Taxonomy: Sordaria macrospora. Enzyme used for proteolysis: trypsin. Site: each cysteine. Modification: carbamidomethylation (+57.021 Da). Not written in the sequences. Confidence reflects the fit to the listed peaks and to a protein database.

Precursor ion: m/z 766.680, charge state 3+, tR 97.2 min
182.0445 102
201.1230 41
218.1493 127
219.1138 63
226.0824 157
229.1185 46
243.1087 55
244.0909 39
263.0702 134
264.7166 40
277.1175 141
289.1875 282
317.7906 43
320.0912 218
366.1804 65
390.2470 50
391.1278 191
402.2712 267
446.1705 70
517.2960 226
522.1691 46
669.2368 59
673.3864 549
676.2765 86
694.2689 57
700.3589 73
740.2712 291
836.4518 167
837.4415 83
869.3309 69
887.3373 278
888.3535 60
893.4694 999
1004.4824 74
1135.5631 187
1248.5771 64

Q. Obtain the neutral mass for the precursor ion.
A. M = (m/z − 1.00728) × 3 = 2297.018 Da.

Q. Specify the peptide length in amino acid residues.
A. Number of residues: 21.

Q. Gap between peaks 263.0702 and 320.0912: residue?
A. With a residue mass of 57.0215, glycine (G) matches the gap of 57.0210.

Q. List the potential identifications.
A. DM[Oxidation]GAMFAFFENQGYGVDIAAK
ID confidence: 0.99

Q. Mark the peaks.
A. 893.4694 = y9, 673.3864 = y7, 740.2712 = b7, 289.1875 = y3, 887.3373 = b8, 402.2712 = y4, 517.2960 = y5, 320.0912 = b3, 391.1278 = b4, 1135.5631 = y11, 836.4518 = y8, 226.0824 = internal EN-H2O, 277.1175 = internal FE, 263.0702 = b2, 218.1493 = y2, 676.2765 = b7-CH4SO, 869.3309 = b8-H2O, 366.1804 = internal FAF, 219.1138 = internal FA, 669.2368 = b6, 243.1087 = internal NQ, 229.1185 = internal DI, 522.1691 = b5, 201.1230 = y2-NH3, 244.0909 = internal EN

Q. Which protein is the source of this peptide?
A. NmrA-like domain-containing protein (SMACR_05656, A0A8S8ZG92), residues 264 to 284.